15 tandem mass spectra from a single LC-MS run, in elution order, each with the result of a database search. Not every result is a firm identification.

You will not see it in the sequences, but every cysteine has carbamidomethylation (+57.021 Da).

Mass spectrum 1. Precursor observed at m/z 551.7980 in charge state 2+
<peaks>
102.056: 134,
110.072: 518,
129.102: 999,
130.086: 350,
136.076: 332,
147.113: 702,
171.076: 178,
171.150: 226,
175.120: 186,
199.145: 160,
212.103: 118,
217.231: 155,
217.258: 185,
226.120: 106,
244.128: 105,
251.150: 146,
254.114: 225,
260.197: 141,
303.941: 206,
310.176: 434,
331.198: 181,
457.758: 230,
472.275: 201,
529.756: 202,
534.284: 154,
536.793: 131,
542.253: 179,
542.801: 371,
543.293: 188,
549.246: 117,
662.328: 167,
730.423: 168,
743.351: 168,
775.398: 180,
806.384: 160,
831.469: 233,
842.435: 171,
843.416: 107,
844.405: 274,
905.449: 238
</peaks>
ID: STT[-18.0106]TGHLIYK (confidence 50%); else ST[-18.0106]TTGHLIYK (confidence 20%); else S[-18.0106]TTTGHLIYK (confidence 15%)
Interpreted peaks for the first candidate: {"147.113": "y1+", "310.176": "y2+", "730.423": "y6+", "831.469": "y7+", "457.758": "y8++", "129.102": "y1-H2O+", "130.086": "y1-NH3+", "171.076": "b2-H2O+", "254.114": "b3-H2O+", "549.246": "b6-H2O+", "662.328": "b7-H2O+", "244.128": "a3+", "251.150": "int(HL)", "110.072": "Imm-H", "136.076": "Imm-Y"}

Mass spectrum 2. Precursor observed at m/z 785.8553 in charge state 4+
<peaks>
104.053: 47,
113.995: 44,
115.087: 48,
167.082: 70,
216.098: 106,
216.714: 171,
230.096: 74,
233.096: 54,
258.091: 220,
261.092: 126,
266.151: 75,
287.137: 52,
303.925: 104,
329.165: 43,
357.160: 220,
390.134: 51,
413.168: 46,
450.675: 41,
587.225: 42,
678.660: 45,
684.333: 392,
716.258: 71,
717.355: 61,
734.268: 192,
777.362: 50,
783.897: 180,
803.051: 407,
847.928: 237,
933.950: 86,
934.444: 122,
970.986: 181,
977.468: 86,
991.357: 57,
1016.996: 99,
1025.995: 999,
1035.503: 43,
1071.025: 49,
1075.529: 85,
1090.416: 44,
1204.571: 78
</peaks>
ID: MEEESGAPCVPSGN[+0.9840]GAPGPKGEERPTQNEK (confidence 90%)
Chemical formula: C127H202N38O51S2 | Calculated mass: 3139.3823 Da | Error: +3.1 ppm | Explained intensity: 77% | Protein's organism: Mus musculus
Interpreted peaks: {"783.897": "y14++", "847.928": "y16++", "933.950": "y18++", "977.468": "y19++", "1025.995": "y20++", "684.333": "y20+++", "1075.529": "y21++", "717.355": "y21+++", "803.051": "y23+++", "261.092": "b2+", "390.134": "b3+", "734.268": "b7+", "991.357": "b9+", "1090.416": "b10+", "1016.996": "y20-H2O++", "716.258": "b7-H2O+", "233.096": "a2+", "216.098": "int(SGA)", "230.096": "int(PC-CO)", "258.091": "int(PC)", "357.160": "int(PCV)", "104.053": "Imm-M", "934.444": "y18++ isotope"}

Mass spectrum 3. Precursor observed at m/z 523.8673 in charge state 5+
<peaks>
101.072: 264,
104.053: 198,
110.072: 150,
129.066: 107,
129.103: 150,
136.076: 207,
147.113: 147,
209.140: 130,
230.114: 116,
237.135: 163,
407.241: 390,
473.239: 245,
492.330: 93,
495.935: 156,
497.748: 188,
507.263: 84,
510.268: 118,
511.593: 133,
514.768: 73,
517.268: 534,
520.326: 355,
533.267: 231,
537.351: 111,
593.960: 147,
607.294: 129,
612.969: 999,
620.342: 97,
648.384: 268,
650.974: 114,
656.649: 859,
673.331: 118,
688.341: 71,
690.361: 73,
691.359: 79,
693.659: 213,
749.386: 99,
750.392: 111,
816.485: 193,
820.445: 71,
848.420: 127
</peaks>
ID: HVIGLQMGSNR[+14.0157]GASQAGMTGYGRPR (confidence 35%)
Interpreted peaks: {"497.748": "y9++", "533.267": "y10++", "593.960": "y17+++", "612.969": "y18+++", "237.135": "b2+", "407.241": "b4+", "520.326": "b5+", "648.384": "b6+", "209.140": "a2+", "492.330": "a5+", "129.066": "int(GA)", "101.072": "Imm-Q", "104.053": "Imm-M", "110.072": "Imm-H", "136.076": "Imm-Y"}

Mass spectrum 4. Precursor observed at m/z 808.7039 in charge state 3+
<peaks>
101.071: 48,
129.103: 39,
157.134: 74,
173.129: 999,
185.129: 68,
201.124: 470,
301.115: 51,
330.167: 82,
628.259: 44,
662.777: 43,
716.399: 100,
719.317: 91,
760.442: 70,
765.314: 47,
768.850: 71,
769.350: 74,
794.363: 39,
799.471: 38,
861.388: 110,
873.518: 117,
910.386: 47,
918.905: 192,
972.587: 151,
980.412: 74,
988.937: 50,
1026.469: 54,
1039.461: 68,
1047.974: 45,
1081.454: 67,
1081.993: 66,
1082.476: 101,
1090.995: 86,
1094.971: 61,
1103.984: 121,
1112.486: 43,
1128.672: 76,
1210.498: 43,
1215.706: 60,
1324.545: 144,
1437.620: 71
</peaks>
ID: TVETR[+0.9840]DGQVINETSQHHDDLE (confidence 90%)
Chemical formula: C98H154N30O42 | Calculated mass: 2423.0837 Da | Error: +2.5 ppm | Explained intensity: 74% | Protein's organism: Mus musculus
Interpreted peaks: {"628.259": "y5+", "765.314": "y6+", "980.412": "y8+", "1081.454": "y9+", "1210.498": "y10+", "1324.545": "y11+", "662.777": "y11++", "1437.620": "y12+", "719.317": "y12++", "768.850": "y13++", "861.388": "y15++", "918.905": "y16++", "1047.974": "y18++", "1112.486": "y19++", "201.124": "b2+", "330.167": "b3+", "1082.476": "b19++", "910.386": "y16-NH3++", "988.937": "y17-NH3++", "1039.461": "y18-NH3++", "1103.984": "y19-NH3++", "173.129": "a2+", "301.115": "int(DGQ)", "101.071": "Imm-Q", "769.350": "y13++ isotope"}

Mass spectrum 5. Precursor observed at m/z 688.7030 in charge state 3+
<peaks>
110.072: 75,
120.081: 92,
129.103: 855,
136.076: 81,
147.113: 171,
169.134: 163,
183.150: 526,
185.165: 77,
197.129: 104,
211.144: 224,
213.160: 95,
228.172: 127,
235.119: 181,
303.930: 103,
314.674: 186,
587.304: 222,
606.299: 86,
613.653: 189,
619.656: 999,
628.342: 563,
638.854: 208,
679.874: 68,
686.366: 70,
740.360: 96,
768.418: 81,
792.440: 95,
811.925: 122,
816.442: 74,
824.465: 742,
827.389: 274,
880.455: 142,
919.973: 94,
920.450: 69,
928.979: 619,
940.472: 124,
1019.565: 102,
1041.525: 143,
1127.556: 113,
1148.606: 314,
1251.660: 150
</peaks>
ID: ASKPMK[+43.0058]PAASDLPVPAEGVR (confidence 20%); else [+43.0058]-ASKPMKPAASDLPVPAEGVR (confidence 10%); else ASK[+43.0058]PMKPAASDLPVPAEGVR (confidence 5%)
Interpreted peaks for the first candidate: {"628.342": "y6+", "314.674": "y6++", "824.465": "y8+", "686.366": "b6+", "1127.556": "b11+", "880.455": "y17-H2O++"}

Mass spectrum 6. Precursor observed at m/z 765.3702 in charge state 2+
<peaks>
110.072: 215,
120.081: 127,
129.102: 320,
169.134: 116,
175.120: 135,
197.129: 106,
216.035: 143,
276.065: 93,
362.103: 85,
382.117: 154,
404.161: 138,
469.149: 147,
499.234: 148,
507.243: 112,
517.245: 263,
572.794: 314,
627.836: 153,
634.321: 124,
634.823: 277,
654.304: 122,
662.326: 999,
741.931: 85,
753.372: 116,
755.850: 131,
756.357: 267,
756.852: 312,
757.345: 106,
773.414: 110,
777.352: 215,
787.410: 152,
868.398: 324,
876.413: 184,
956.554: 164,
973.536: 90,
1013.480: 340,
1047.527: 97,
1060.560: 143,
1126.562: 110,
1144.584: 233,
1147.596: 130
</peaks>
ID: CDKLHVDPENFR (confidence 90%)
Chemical formula: C65H100N20O21S | Calculated mass: 1528.7093 Da | Error: +10.8 ppm | Explained intensity: 58%
Interpreted peaks: {"175.120": "y1+", "662.326": "y5+", "777.352": "y6+", "876.413": "y7+", "1013.480": "y8+", "507.243": "y8++", "1126.562": "y9+", "627.836": "y10++", "276.065": "b2+", "404.161": "b3+", "517.245": "b4+", "654.304": "b5+", "753.372": "b6+", "868.398": "b7+", "499.234": "b4-H2O+", "756.357": "precursor-H2O++", "756.852": "precursor-NH3++", "110.072": "Imm-H", "120.081": "Imm-F"}

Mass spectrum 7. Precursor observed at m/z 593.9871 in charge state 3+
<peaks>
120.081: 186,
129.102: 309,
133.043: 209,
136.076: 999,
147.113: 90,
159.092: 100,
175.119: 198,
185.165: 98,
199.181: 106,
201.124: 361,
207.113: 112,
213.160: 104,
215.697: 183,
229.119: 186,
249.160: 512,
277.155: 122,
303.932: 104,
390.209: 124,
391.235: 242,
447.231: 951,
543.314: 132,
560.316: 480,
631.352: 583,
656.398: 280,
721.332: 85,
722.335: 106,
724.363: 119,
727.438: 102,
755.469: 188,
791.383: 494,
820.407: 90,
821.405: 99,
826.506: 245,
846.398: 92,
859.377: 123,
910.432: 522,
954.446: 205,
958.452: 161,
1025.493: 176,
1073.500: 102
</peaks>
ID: SKDIVLVAYCALGSQR (confidence 99%)
Chemical formula: C77H130N22O24S | Calculated mass: 1778.9349 Da | Error: +2.6 ppm | Explained intensity: 62% | Protein's organism: Mus musculus
Interpreted peaks: {"175.119": "y1+", "390.209": "y3+", "447.231": "y4+", "560.316": "y5+", "631.352": "y6+", "791.383": "y7+", "954.446": "y8+", "1025.493": "y9+", "543.314": "b5+", "656.398": "b6+", "755.469": "b7+", "826.506": "b8+", "185.165": "int(IV-CO)", "201.124": "int(DI-CO)", "213.160": "int(IV)", "229.119": "int(DI)", "133.043": "Imm-C(cam)", "136.076": "Imm-Y"}

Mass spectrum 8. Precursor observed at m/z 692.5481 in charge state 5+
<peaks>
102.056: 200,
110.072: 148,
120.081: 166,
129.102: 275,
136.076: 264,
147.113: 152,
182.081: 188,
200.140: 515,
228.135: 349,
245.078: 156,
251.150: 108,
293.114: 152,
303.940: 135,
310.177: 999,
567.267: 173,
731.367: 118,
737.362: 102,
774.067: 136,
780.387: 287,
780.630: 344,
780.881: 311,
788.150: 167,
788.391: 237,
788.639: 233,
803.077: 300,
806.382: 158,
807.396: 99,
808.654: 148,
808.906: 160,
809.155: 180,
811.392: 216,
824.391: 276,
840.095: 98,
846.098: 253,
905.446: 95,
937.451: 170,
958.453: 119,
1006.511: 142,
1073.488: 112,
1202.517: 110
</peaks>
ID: NIIHGSDSVESAEKEIHLW[+31.9898]FKPEELIDYK (confidence 30%)
Interpreted peaks: {"147.113": "y1+", "310.177": "y2+", "1006.511": "y8+", "774.067": "y18+++", "803.077": "y19+++", "846.098": "y20+++", "228.135": "b2+", "737.362": "b7+", "824.391": "b8+", "129.102": "y1-H2O+", "806.382": "b8-H2O+", "905.446": "b9-H2O+", "200.140": "a2+", "251.150": "int(IH)", "102.056": "Imm-E", "110.072": "Imm-H", "120.081": "Imm-F", "136.076": "Imm-Y"}

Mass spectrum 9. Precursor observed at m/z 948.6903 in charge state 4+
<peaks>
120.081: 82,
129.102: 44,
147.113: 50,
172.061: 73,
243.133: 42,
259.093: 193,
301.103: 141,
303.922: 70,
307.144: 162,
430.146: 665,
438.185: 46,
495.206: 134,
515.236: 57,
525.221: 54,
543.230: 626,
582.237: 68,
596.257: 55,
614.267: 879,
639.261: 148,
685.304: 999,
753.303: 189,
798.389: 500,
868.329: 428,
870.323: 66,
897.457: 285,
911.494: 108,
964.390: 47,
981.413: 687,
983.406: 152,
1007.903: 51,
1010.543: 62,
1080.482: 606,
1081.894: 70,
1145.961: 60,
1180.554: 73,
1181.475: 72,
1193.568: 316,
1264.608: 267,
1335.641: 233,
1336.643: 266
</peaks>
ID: LELEQLKEVFSLAEFCEEEEEERQGDDNFTK selected as M+1 (confidence 60%)
Interpreted peaks: {"147.113": "y1+", "1007.903": "y16++", "1145.961": "y18++", "1181.475": "y19++", "243.133": "b2+", "129.102": "y1-H2O+", "120.081": "Imm-F"}

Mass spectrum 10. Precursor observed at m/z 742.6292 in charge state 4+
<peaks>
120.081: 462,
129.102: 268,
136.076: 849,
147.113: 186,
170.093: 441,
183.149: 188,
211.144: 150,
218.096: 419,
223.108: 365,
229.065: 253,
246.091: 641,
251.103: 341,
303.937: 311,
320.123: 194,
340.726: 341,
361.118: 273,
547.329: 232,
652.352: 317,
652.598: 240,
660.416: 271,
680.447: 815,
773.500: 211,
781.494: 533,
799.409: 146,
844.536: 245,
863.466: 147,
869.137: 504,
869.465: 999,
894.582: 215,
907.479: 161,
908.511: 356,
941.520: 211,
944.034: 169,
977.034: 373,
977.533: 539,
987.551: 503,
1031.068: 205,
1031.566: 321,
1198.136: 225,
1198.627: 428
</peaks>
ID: NMDPLNDNVAALLHQSTDRLTAEIWK selected as M+2 (confidence 55%)
Interpreted peaks: {"147.113": "y1+", "941.520": "y16++", "977.034": "y17++", "1198.136": "y21++", "869.137": "y23+++", "907.479": "y24+++", "246.091": "b2+", "361.118": "b3+", "129.102": "y1-H2O+", "229.065": "b2-NH3+", "218.096": "a2+", "869.465": "y23+++ isotope", "977.533": "y17++ isotope"}

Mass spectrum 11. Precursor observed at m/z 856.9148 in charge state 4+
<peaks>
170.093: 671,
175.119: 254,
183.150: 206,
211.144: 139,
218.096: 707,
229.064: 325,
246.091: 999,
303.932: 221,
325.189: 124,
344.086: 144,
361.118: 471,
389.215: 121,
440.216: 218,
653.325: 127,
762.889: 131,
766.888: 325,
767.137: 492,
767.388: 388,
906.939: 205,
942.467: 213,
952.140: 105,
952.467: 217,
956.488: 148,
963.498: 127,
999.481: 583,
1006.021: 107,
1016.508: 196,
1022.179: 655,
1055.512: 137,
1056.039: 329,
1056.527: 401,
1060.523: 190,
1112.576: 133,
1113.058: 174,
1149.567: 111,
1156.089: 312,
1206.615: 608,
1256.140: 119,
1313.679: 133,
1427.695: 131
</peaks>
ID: NMDPLNDNVTSLLNASSDKFVADLW[+31.9898]KDVDR (confidence 85%)
Chemical formula: C146H230N40O53S | Calculated mass: 3423.6253 Da | Error: +1.4 ppm | Explained intensity: 80% | Protein's organism: Mus musculus
Interpreted peaks: {"175.119": "y1+", "389.215": "y3+", "963.498": "y7+", "1149.567": "y9+", "906.939": "y15++", "942.467": "y16++", "999.481": "y17++", "1056.039": "y18++", "1112.576": "y19++", "1156.089": "y20++", "1206.615": "y21++", "1256.140": "y22++", "952.140": "y25+++", "1022.179": "y27+++", "766.888": "y27++++", "1060.523": "y28+++", "246.091": "b2+", "361.118": "b3+", "1427.695": "b13+", "229.064": "b2-NH3+", "344.086": "b3-NH3+", "218.096": "a2+", "183.150": "int(PL-CO)", "211.144": "int(PL)", "325.189": "int(PLN)", "440.216": "int(DPLN)", "653.325": "int(PLNDNV)", "767.137": "y27++++ isotope", "767.388": "y27++++ 2nd isotope", "952.467": "y25+++ isotope"}

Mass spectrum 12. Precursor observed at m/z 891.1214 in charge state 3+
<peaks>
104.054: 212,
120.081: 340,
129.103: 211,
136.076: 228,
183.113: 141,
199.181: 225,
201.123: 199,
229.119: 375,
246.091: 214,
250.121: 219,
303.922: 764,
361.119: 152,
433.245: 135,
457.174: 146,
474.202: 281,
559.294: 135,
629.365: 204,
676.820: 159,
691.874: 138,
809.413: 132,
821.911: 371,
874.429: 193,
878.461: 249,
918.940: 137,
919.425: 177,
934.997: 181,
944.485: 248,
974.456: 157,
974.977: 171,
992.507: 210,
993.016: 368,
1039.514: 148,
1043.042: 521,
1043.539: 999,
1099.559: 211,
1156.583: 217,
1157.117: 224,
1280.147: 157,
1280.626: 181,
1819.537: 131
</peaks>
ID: IDMNLTDLLGELQRDPW[+31.9898]PVTQGK (confidence 85%)
Chemical formula: C116H187N31O39S | Calculated mass: 2670.3323 Da | Error: +3.8 ppm | Explained intensity: 56% | Protein's organism: Mus musculus
Interpreted peaks: {"433.245": "y4+", "629.365": "y6+", "944.485": "y8+", "821.911": "y14++", "878.461": "y15++", "934.997": "y16++", "992.507": "y17++", "1043.042": "y18++", "1099.559": "y19++", "1156.583": "y20++", "229.119": "b2+", "474.202": "b4+", "129.103": "y1-H2O+", "457.174": "b4-NH3+", "201.123": "a2+", "361.119": "int(DMN)", "104.054": "Imm-M", "993.016": "y17++ isotope", "1043.539": "y18++ isotope"}

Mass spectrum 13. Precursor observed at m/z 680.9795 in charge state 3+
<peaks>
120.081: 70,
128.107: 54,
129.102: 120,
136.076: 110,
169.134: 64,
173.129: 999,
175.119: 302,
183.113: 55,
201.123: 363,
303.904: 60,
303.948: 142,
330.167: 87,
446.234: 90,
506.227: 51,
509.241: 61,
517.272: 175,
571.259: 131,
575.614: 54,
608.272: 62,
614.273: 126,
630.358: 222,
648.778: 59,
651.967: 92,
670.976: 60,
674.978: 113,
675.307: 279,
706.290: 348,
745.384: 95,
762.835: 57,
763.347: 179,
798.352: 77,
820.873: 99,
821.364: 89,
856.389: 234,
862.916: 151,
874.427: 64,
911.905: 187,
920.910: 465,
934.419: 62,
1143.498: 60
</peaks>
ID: SLEADLMQLQEDLAAAER with a calcium ion in place of two protons (+37.947 Da); the site is not settled (confidence 90%)
Protein's organism: Mus musculus
Interpreted peaks: {"175.119": "y1+", "446.234": "y4+", "517.272": "y5+", "630.358": "y6+", "745.384": "y7+", "874.427": "y8+", "820.873": "y14++", "856.389": "y15++", "571.259": "y15+++", "920.910": "y16++", "614.273": "y16+++", "651.967": "y17+++", "201.123": "b2+", "330.167": "b3+", "911.905": "y16-H2O++", "183.113": "b2-H2O+", "173.129": "a2+", "674.978": "precursor-H2O+++", "675.307": "precursor-NH3+++"}

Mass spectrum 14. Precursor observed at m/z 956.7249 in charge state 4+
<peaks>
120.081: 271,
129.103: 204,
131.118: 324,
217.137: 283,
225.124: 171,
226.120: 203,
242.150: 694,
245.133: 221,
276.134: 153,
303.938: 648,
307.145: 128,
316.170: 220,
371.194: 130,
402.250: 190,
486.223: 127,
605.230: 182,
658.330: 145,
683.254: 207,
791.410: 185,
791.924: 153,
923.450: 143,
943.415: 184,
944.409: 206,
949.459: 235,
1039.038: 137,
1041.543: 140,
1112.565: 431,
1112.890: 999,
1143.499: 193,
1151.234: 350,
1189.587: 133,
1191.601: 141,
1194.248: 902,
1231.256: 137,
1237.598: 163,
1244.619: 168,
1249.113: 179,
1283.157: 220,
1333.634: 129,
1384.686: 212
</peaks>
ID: IQEDPSLCGEKPSISAVTMELSKETLDTMLDGLGR selected as M+3 (confidence 60%)
Interpreted peaks: {"402.250": "y4+", "1191.601": "y11+", "1112.565": "y31+++", "242.150": "b2+", "371.194": "b3+", "486.223": "b4+", "943.415": "b8+", "225.124": "b2-NH3+", "1112.890": "y31+++ isotope"}

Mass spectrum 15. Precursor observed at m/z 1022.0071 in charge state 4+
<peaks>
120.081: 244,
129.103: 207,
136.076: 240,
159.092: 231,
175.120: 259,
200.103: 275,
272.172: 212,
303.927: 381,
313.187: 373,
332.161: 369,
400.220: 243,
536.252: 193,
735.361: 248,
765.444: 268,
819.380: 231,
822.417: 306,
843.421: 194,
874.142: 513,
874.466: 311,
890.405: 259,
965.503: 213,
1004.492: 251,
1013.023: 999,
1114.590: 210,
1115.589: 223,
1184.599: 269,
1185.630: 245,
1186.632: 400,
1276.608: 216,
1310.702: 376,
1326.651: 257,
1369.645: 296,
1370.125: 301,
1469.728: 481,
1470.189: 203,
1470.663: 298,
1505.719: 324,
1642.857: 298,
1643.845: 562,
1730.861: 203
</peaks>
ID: YSVWIGGSILASLSTFQQMW[+31.9898]ISKPEYDEAGPSIVHR (confidence 30%)
Interpreted peaks: {"175.120": "y1+", "765.444": "y7+", "965.503": "y9+", "1469.728": "y13+", "735.361": "y13++", "1369.645": "y23++", "536.252": "b4+", "332.161": "b3-H2O+", "313.187": "int(SKP)", "120.081": "Imm-F", "136.076": "Imm-Y", "159.092": "Imm-W"}

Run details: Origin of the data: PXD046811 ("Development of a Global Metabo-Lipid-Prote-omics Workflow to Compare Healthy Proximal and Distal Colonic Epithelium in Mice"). Taxonomy: Mus musculus. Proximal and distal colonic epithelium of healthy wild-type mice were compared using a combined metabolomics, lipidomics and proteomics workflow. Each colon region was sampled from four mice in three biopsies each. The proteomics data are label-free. Sample details: genotype: wild type; health: healthy. Protein cleavage by trypsin. Fragmentation by HCD; spectra measured on Q Exactive HF-X.